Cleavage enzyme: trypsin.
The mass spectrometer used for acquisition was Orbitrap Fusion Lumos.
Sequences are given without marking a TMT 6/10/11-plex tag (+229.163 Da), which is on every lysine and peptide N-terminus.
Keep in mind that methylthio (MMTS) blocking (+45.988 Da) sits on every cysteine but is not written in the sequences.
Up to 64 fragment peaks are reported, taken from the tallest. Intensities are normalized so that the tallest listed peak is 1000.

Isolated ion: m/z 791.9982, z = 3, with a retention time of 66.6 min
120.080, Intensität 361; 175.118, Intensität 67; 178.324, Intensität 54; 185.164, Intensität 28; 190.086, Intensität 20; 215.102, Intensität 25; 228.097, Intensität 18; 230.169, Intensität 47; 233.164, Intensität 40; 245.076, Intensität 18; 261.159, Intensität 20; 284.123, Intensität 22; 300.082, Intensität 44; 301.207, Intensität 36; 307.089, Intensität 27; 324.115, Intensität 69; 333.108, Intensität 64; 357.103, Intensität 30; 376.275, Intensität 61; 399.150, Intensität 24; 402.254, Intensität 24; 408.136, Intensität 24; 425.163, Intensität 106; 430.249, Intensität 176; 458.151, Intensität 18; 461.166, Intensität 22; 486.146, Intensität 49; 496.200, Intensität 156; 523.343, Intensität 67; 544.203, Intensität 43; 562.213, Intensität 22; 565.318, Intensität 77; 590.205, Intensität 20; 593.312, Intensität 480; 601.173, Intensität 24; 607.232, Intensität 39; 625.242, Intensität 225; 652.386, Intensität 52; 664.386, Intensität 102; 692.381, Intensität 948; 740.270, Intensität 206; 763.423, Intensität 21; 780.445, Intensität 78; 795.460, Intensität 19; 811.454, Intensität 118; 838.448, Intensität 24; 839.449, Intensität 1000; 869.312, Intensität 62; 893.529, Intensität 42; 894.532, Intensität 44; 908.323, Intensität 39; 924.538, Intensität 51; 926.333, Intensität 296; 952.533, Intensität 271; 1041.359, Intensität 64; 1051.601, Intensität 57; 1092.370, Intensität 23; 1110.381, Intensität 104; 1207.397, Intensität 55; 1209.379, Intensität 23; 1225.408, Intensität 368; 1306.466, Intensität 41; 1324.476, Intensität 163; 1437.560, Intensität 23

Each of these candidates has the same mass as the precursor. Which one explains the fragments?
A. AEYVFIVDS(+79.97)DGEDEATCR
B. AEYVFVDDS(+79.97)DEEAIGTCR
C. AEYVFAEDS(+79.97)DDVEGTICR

Answer: A
Series b and y, matched ions: 16 for A, 8 for B and 7 for C.

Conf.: almost certain, 99%
Fragment assignments: y1 +R 175.118, y2 +C 324.115, y3 +T 425.163, y4 +A 496.200, y5 +E 625.242, y6 +D 740.270, y7 +E 869.312, y8 +G 926.333, y9 +D 1041.359, b1 +A 301.207, b2 +E 430.249, b3 +Y 593.312, b4 +V 692.381, b5 +F 839.449, b6 +I 952.533, b7 +V 1051.601, y2-NH3 307.089, y3-NH3 408.136, y5-H2O 607.232, y8-H2O 908.323, y10-H3PO4 1110.381, y11-H3PO4 1225.408, y12-H3PO4 1324.476, y13-H3PO4 1437.560, a2 402.254, a3 565.318, a4 664.386, a5 811.454, a6 924.538, int VD 215.102, int FI-CO 233.164, int ED 245.076, int FI 261.159, immonium F 120.080, intact tag 230.169